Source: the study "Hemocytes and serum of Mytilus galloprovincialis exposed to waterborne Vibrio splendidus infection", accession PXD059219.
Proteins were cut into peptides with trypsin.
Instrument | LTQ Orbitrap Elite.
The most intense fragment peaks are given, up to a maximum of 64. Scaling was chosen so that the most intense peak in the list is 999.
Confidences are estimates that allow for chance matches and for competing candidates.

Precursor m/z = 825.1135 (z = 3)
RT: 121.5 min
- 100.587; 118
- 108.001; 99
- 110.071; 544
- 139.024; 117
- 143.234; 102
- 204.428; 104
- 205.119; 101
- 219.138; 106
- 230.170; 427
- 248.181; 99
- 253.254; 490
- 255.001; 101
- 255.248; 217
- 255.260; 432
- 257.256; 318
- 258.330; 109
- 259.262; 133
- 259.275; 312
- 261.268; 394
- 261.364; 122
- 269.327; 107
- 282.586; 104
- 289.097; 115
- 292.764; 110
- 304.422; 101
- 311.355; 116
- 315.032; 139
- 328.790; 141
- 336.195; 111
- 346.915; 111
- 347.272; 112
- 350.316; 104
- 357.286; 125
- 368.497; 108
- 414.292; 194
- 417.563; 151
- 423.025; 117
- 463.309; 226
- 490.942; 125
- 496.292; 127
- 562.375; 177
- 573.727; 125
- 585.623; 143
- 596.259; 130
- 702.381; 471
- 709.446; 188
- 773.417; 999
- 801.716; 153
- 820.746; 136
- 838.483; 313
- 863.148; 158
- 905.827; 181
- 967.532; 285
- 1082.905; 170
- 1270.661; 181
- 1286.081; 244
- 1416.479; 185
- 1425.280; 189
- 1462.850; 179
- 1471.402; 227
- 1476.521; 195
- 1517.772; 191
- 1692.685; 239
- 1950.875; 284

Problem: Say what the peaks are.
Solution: y2 +SK[+229.1629] = 463.309, y3 +V = 562.375, y4 +F = 709.446, y5 +E = 838.483, y6 +E = 967.532, b2 +[+229.1629]-AI = 414.292, b5 +C[+57.0215]GA = 702.381, b6 +A = 773.417, b11 = 1270.661, int. C[+57.0215]GA = 289.097, immonium H = 110.071, whole tag = 230.170

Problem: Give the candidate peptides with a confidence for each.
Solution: [+229.1629]-AIC[+57.0215]GAAPLGETVHEEFVSK[+229.1629]
Match confidence: 99%

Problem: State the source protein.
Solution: Uncharacterized protein (MGAL_10B016429, A0A8B6CE69), residues 336 to 354.

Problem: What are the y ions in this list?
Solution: y2, y3, y4, y5 and y6.